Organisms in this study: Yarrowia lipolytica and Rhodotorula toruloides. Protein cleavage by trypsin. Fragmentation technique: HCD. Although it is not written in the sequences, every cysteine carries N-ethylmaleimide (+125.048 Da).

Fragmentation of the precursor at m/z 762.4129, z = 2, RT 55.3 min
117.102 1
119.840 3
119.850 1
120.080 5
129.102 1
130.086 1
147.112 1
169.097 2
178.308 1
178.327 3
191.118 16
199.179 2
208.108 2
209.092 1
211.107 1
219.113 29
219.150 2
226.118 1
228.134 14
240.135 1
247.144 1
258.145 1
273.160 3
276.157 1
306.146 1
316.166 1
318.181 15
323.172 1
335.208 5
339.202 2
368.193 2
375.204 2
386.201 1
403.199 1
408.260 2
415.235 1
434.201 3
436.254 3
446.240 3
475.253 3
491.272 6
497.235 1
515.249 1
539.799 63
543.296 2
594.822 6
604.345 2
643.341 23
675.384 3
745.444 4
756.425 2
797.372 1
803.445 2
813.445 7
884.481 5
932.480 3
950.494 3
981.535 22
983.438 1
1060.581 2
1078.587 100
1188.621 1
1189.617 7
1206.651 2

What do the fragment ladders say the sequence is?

Charge 2+ and m/z 762.4129 put the neutral mass of the precursor at 1522.811 Da.

y ladder, read from the C-terminal end, beginning with water plus a proton (19.018):
y1 147.112: +128.094 = K
y2 276.157: +129.045 = E
y4 475.253: +199.096 = tentatively A + Q, order unknown
y6 643.341: +168.088 = tentatively A + P, order unknown
y7 756.425: +113.084 = L/I
y8 813.445: +57.020 = G
y9 884.481: +71.036 = A
y10 981.535: +97.054 = P
y11 1078.587: +97.052 = P
y12 1206.651: +128.064 = Q
From the final y ion to the full peptide (MH+): 317.17 = an unresolved gap

From the N-terminus, the b series, with one proton (1.007) as its origin:
b2 219.113: +218.106 = tentatively A + F, order unknown
b3 318.181: +99.068 = V
b4 446.240: +128.059 = Q
b5 543.296: +97.056 = P

Reading, N- to C-terminus: [218.106]VQPPAGL[168.088][199.096]EK (unresolved stretches are given as masses). Any L could be I.

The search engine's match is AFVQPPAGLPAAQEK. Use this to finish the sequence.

218.106 = AF (calculated 218.106)
168.088 = PA (calculated 168.090)
199.096 = AQ (calculated 199.096)
Its calculated mass is 1522.814 Da, and the precursor gives 1522.811.

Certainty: 99%
Matched peaks: [(120.080, "imm. F"), (129.102, "y1-H2O"), (130.086, "y1-NH3"), (147.112, "y1"), (169.097, "int. PA"), (191.118, "a2"), (219.113, "b2"), (219.150, "int. FV-CO"), (226.118, "int. QP"), (228.134, "int. VQ"), (240.135, "int. PAA"), (247.144, "int. FV"), (258.145, "y2-H2O"), (276.157, "y2"), (318.181, "b3"), (323.172, "int. QPP"), (339.202, "int. PAGL"), (368.193, "int. PAAQ"), (375.204, "int. FVQ"), (386.201, "y3-H2O"), (436.254, "int. PPAGL"), (446.240, "b4"), (475.253, "y4"), (491.272, "y10^2+"), (497.235, "int. PAAQE"), (539.799, "y11^2+"), (543.296, "b5"), (594.822, "y12-H2O^2+"), (643.341, "y6"), (756.425, "y7"), (813.445, "y8"), (884.481, "y9"), (981.535, "y10"), (1060.581, "y11-H2O"), (1078.587, "y11"), (1189.617, "y12-NH3"), (1206.651, "y12")]